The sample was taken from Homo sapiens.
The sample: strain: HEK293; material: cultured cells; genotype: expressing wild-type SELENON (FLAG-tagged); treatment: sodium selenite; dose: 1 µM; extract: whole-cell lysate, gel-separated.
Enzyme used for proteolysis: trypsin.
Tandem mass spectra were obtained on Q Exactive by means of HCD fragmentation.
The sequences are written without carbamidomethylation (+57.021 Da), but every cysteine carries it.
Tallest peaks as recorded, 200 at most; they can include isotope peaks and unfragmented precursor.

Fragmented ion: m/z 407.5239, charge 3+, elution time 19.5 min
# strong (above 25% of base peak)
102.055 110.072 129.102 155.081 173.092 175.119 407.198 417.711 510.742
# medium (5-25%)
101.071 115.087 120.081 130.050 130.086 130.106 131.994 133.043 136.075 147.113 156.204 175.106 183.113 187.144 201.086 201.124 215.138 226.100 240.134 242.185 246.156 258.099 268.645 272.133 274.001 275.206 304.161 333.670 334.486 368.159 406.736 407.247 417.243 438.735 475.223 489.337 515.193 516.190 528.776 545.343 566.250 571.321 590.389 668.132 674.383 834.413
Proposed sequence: AEADCEKLER
Match probability: 99%
Also possible: none
Theoretical neutral mass: 1219.5503 Da; Intensity explained: 34%; Cleavages seen: 8 of 9; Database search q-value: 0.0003; Protein match: Rac GTPase-activating protein 1 (RACGAP1, Q9H0H5); Taxon: Homo sapiens; Neutral mass: 1219.550 Da; Residues whose order the peaks leave open: A1-E2
Fragment assignments:
- 102.055: Imm-E
- 133.043: Imm-C(cam)
- 173.092: a2
- 175.119: y1
- 201.086: b2
- 304.161: y2
- 417.243: y3
- 417.711: y6++
- 475.223: y7++
- 510.742: y8++
- 545.343: y4
- 674.383: y5
- 834.413: y6